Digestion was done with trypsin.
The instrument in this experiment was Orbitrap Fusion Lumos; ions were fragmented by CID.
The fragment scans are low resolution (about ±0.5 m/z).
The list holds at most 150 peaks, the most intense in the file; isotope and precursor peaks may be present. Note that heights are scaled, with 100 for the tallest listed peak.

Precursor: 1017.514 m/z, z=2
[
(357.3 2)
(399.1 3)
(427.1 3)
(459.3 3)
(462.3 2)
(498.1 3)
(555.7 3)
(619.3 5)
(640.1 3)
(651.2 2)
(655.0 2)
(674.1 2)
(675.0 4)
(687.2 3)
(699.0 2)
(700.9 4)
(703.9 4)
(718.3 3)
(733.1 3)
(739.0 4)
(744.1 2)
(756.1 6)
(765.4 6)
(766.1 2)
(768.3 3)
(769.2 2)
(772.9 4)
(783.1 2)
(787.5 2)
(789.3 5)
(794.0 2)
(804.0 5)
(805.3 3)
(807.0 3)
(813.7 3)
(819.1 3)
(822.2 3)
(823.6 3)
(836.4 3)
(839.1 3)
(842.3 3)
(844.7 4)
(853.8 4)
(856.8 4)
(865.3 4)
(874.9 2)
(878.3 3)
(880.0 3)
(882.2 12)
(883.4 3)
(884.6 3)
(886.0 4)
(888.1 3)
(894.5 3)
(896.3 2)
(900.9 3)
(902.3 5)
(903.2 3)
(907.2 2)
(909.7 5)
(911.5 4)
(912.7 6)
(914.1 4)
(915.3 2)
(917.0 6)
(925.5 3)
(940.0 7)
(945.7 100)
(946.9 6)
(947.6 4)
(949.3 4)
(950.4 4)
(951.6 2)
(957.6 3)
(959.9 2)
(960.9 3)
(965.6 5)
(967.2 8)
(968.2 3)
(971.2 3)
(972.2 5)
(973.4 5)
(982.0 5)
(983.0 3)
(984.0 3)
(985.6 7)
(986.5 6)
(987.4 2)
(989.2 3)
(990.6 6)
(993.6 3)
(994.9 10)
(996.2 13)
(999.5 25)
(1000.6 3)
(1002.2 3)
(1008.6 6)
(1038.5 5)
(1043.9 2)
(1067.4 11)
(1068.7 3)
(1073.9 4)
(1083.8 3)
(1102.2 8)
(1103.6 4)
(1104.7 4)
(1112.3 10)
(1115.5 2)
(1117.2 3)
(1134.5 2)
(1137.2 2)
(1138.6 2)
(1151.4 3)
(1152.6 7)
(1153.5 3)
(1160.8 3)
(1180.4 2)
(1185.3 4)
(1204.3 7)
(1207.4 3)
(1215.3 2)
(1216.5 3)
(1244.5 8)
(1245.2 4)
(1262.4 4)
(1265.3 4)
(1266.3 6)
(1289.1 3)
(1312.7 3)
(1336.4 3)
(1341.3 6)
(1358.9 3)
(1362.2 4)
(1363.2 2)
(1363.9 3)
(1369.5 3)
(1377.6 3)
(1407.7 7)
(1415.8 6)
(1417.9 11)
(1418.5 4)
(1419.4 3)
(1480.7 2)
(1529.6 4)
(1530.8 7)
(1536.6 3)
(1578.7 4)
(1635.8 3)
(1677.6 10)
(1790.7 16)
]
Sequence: AIEIANELLANPNMETYK, good
PTMs: none | Formula: C89H144N22O30S | Calculated mass: 2033.0139 Da | Share of listed intensity explained: 11% | Cleavages seen: 6 of 17 | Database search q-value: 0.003
Fragment assignments: 882.2 y7, 996.2 y8, 1067.4 y9, 1180.4 y10, 1536.6 y13, 427.1 b4, 498.1 b5, 967.2 b9, 1038.5 b10, 1152.6 b11, 399.1 a4, 883.4 y7 iso1, 968.2 b9 iso1, 1153.5 b11 iso1